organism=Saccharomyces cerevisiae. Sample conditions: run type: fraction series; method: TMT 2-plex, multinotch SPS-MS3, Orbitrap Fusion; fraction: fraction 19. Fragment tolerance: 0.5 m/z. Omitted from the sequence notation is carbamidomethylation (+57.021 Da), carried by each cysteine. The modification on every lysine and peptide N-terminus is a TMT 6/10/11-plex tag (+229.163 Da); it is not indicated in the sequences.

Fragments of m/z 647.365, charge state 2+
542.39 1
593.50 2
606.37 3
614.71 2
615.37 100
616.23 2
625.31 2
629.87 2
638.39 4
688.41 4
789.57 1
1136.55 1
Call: none found
Precursor neutral mass: 1292.715 Da